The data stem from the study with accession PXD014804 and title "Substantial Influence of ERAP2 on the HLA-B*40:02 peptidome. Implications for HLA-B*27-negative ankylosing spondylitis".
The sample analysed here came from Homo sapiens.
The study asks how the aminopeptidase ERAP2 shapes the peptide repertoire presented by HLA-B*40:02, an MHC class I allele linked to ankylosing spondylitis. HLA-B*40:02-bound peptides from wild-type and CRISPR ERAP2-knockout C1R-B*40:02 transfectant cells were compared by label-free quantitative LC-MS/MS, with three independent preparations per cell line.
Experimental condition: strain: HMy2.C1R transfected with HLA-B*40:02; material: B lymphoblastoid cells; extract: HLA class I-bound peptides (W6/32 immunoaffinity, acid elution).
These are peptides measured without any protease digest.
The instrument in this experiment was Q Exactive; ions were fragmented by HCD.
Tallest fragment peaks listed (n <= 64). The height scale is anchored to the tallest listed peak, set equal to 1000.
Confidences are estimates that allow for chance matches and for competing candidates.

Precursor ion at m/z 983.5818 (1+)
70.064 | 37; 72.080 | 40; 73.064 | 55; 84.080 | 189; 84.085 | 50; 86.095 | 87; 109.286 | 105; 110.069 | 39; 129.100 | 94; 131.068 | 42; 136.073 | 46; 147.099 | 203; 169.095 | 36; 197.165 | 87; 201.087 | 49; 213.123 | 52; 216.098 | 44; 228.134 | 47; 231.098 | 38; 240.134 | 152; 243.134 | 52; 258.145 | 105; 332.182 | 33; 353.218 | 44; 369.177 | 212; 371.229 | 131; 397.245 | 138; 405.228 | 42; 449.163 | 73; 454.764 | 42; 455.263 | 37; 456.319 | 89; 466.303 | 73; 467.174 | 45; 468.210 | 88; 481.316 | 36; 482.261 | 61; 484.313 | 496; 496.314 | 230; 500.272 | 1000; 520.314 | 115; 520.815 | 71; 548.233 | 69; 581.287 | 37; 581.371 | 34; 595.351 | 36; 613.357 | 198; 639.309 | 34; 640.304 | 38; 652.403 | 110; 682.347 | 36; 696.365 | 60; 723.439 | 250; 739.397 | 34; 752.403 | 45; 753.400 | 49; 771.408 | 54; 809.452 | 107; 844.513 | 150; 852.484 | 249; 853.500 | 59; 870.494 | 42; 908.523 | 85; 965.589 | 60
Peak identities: 332.182 is y(3) | 500.272 is y(5) | 613.357 is y(6) | 258.145 is b(2) | 371.229 is b(3) | 484.313 is b(4) | 581.371 is b(5) | 652.403 is b(6) | 723.439 is b(7) | 852.484 is b(8) | 243.134 is y(2)-H2O | 482.261 is y(5)-H2O | 595.351 is y(6)-H2O | 466.303 is b(4)-H2O | 456.319 is a(4) | 201.087 is internal AE | 240.134 is internal PAA | 353.218 is internal LPAA | 369.177 is internal PAAE | 70.064 is imm(P) | 84.080 is imm(K-NH3) | 86.095 is imm(L/I)
Candidates:
#1 KEILPAAEI: 99%
PTMs: none; Formula: C45H78N10O14; Precursor error: +4.7 ppm; Cleavages seen: 7 of 8; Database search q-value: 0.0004; Protein match: Origin recognition complex subunit 1 (ORC1, Q13415); Taxon: Homo sapiens